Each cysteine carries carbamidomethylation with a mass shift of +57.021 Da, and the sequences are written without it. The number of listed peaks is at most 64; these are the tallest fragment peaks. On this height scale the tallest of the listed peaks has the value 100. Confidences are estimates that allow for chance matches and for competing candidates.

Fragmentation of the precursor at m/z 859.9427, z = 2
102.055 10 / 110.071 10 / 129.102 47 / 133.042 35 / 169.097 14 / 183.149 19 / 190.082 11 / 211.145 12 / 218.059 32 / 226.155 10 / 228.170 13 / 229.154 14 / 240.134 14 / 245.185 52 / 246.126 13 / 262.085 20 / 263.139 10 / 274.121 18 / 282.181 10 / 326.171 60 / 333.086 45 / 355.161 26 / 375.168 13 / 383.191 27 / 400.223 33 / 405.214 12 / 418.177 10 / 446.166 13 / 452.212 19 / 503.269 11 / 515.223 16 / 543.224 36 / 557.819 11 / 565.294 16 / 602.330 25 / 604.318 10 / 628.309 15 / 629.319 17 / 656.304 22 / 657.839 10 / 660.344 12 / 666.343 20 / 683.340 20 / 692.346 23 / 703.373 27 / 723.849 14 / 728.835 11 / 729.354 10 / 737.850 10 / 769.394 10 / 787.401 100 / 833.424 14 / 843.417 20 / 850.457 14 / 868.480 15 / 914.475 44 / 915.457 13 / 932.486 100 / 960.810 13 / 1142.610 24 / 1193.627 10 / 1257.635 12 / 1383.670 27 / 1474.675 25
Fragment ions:
imm(C(cam)): 133.042
b2-17: 211.145
b2: 228.170
y2: 245.185
int. APL: 282.181
int. PLD: 326.171
int. DGC: 333.086
int. NM(ox)I: 375.168
int. PLDG: 383.191
y3: 405.214
int. LDGC: 446.166
int. PLDGC: 543.224
b5: 602.330
b12^2: 629.319
int. PLDGCI: 656.304
b13^2: 657.839
b6: 703.373
b14-18^2: 728.835
b14-17^2: 729.354
b14^2: 737.850
y7-18: 769.394
y7: 787.401
b9-64: 868.480
b9-18: 914.475
b9-17: 915.457
b9: 932.486
b11: 1142.610
b12: 1257.635
b14: 1474.675
Best hit: VKNM(ox)ITGTAPLDGCIL (high, 98%)
Molecular formula: C73H127N19O24S2
Calculated mass: 1717.8743 Da
Precursor mass error: -2.0 ppm
Neutral mass: 1717.871 Da
Residues the ladder does not order: V1-K2, N3-I5, G7-A9, P10-L11

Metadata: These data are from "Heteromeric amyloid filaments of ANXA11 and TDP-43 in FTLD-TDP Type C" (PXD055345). Sample origin: Homo sapiens. Proteins were subjected to digestion with chymotrypsin. Fragmentation: HCD; instrument: Q Exactive Plus.